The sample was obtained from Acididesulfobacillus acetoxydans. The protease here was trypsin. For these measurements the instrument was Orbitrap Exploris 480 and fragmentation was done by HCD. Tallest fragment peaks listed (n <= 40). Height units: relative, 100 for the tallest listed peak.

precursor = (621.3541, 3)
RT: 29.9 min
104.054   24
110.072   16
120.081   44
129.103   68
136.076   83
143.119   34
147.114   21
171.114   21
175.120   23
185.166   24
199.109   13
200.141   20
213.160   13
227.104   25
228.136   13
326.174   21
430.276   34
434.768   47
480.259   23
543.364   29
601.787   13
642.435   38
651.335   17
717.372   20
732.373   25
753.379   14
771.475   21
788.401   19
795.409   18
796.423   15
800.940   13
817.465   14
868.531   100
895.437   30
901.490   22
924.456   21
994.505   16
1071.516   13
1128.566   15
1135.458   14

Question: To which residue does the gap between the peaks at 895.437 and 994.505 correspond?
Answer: The residue matching the gap of 99.068 is valine (V), residue mass 99.068.

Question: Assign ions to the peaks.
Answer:
* 868.53 = y8
* 136.08 = imm Y
* 434.77 = y8++
* 120.08 = imm F
* 642.44 = y6
* 430.28 = y4
* 895.44 = b7
* 543.36 = y5
* 732.37 = b6
* 227.10 = int(PE)
* 185.17 = int(VL-CO)
* 175.12 = y1
* 326.17 = int(VPE)
* 771.48 = y7
* 651.34 = b11-H2O++
* 994.51 = b8
* 213.16 = int(VL)
* 199.11 = int(PE-CO)

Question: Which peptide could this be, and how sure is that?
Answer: FKNNEVYVPEVLIAAR (0.90)

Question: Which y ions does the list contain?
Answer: y1, y4, y5, y6, y7 and y8.

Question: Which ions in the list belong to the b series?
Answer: b6, b7 and b8.

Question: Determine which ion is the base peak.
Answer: The annotation at m/z 868.531 is y8, which stands for the last 8 residues (PEVLIAAR), charge 1+.

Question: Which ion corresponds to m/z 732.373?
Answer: m/z: 732.373 | Ion: b6 | Description: the first 6 residues (FKNNEV), charge 1+